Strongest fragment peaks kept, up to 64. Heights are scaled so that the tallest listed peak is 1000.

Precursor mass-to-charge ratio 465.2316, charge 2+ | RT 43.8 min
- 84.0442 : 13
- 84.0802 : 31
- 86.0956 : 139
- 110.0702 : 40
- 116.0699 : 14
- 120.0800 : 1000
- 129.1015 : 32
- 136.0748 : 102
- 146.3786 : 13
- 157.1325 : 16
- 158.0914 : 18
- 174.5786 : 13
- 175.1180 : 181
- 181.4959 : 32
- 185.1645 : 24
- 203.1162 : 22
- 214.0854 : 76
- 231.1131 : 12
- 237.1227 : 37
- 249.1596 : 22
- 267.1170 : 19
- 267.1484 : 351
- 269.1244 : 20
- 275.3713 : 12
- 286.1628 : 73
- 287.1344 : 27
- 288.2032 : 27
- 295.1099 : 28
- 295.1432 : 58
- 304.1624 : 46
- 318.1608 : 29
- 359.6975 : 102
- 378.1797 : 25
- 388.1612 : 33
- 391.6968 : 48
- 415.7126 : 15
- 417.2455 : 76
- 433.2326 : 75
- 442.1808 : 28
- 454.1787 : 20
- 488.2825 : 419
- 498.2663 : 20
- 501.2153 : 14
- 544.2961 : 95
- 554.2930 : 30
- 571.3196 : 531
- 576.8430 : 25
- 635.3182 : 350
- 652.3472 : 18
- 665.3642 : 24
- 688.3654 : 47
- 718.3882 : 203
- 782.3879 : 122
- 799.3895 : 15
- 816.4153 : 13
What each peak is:
y1+ 175.1180
y2+ 304.1624
y3+ 417.2455
y4+ 488.2825
y5+ 635.3182
y5++ 318.1608
y6+ 782.3879
y6++ 391.6968
b2+ 295.1432
b3+ 442.1808
y1-NH3+ 158.0914
y2-NH3+ 287.1344
y5-CH4SO+ 571.3196
y5-CH4SO++ 286.1628
y6-CH4SO+ 718.3882
y6-CH4SO++ 359.6975
b3-CH4SO+ 378.1797
a2+ 267.1484
p-CH4SO++ 433.2326
int(FM[+15.9949]-CO) 267.1170
int(FM[+15.9949]) 295.1099
E-H2O immonium 84.0442
L/I immonium 86.0956
F immonium 120.0800
Peptide candidates:
#1 FFM[+15.9949]AIER	99%
Modified residues: oxidation on M3 | Elemental formula: C43H64N10O11S | Bond coverage: 6 of 6 | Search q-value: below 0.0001 | Species: Toxoplasma gondii | Neutral mass: 928.449 Da

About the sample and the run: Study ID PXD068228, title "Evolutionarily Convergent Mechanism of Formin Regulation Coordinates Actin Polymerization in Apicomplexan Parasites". Sample origin: Toxoplasma gondii ME49. Bead-bound proteins boiled in reducing buffer, partly separated on 12% Bis-Tris gel, Coomassie-stained, excised, reduced, alkylated, trypsin-digested in gel; 2 h C18 nanoLC on Orbitrap Eclipse, data-dependent HCD MS2. Sample conditions: strain: ME49; extract: in-gel tryptic digest. Peptides were produced with trypsin as the protease. The instrument was Orbitrap Eclipse.